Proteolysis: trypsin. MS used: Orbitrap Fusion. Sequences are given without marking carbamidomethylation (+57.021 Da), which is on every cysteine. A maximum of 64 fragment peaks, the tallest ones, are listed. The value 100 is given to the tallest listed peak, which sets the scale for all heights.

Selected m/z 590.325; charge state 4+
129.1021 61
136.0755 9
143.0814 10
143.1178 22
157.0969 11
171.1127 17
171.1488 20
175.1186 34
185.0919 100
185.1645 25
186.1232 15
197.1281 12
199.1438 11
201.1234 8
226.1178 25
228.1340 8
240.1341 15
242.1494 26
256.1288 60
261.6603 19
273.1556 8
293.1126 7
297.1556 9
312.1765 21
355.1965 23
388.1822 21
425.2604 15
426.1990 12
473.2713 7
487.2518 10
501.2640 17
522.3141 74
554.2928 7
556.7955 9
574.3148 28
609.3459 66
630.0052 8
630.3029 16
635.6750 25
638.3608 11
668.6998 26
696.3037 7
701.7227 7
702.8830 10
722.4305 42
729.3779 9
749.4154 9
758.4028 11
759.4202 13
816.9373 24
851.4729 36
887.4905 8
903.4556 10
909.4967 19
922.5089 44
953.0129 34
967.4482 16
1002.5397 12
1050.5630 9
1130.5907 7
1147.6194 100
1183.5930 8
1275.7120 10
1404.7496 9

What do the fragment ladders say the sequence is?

Precursor neutral mass is 2357.271 Da (m/z 590.325, charge state 4+).

y fragments, read from the C-terminus, starting with one water and one proton (19.018):
y1 175.1186: +156.1008 = R
y2 312.1765: +137.0579 = H
y3 425.2604: +113.0839 = L/I
y4 522.3141: +97.0537 = P
y5 609.3459: +87.0318 = S
y6 722.4305: +113.0846 = L/I
y7 851.4729: +129.0424 = E
y8 922.5089: +71.0360 = A
y9 1050.5630: +128.0541 = Q
y10 1147.6194: +97.0564 = P
y11 1275.7120: +128.0926 = K
y12 1404.7496: +129.0376 = E
Step from the last y ion to MH+: 953.53 = a stretch that the mass alone does not identify

b-ion ladder, read starting at the N-terminus, from a single proton (1.007):
b2 185.0919: +184.0846 = possibly P + S
b3 256.1288: +71.0369 = A
b4 355.1965: +99.0677 = V

Joining the ladders at b 355.1965 and y 1404.7496: 599.34 = a stretch that the mass alone does not identify

These steps get as far as [184.0846]AV[599.34]EKPQAELSPLHR, leaving the gaps open. L = Leu or Ile.

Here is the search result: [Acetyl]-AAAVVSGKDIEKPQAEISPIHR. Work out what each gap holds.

- [Acetyl]-AA: calculated 184.085, observed 184.0846
- VSGKDI: calculated 599.328, observed 599.34
Its calculated mass is 2357.270 Da, and the precursor gives 2357.271.

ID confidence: confident
Fragment ions:
  143.0814 internal-AA
  143.1178 internal-AV-CO
  157.0969 a2+
  171.1127 internal-AV
  171.1488 internal-VV-CO
  175.1186 y1+
  185.0919 b2+
  186.1232 internal-GK
  199.1438 internal-VV
  201.1234 internal-IS
  226.1178 internal-PQ
  228.1340 a3+
  242.1494 internal-AAV
  256.1288 b3+
  261.6603 y4++
  273.1556 internal-SGK
  297.1556 internal-PQA
  312.1765 y2+
  355.1965 b4+
  388.1822 internal-SGKD
  425.2604 y3+
  426.1990 internal-PQAE
  522.3141 y4+
  574.3148 y10++
  609.3459 y5+
  635.6750 y17+++
  638.3608 y11++
  668.6998 y18+++
  701.7227 y19+++
  702.8830 y12++
  722.4305 y6+
  759.4202 y13++
  816.9373 y14++
  851.4729 y7+
  909.4967 y16++
  922.5089 y8+
  953.0129 y17++
  1002.5397 y18++
  1050.5630 y9+
  1130.5907 y10-NH3+
  1147.6194 y10+
  1275.7120 y11+
  1404.7496 y12+